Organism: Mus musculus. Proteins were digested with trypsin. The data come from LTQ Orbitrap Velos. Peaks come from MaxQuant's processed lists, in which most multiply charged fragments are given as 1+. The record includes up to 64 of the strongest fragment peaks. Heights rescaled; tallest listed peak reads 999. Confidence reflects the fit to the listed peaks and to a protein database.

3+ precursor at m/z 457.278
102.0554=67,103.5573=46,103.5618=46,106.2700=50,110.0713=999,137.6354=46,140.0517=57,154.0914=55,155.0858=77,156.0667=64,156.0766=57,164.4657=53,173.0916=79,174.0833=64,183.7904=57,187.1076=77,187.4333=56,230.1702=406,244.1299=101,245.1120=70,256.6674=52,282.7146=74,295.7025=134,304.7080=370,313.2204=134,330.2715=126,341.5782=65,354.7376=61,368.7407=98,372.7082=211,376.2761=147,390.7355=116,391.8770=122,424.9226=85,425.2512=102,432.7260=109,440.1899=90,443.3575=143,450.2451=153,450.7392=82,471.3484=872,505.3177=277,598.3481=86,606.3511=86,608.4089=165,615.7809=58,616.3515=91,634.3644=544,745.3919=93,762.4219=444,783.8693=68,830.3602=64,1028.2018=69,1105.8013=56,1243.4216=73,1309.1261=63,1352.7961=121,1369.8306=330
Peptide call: K(tmt)LHQEEK(tmt) - 0.70 or (tmt)-KLHQEEK(tmt) - 0.10 or another sequence or form - 0.20
Observed mass: 1368.812 Da
Explained peaks (best match):
m/z 376.2761: y1
m/z 505.3177: y2
m/z 634.3644: y3
m/z 762.4219: y4
m/z 450.2451: y5++
m/z 471.3484: b2
m/z 608.4089: b3
m/z 304.7080: b3++
m/z 368.7407: b4++
m/z 616.3515: y3-H2O
m/z 745.3919: y4-NH3
m/z 372.7082: y4-H2O++
m/z 295.7025: b3-H2O++
m/z 330.2715: a1
m/z 443.3575: a2
m/z 1369.8306: parent
m/z 102.0554: imm E
m/z 110.0713: imm H
m/z 230.1702: whole tag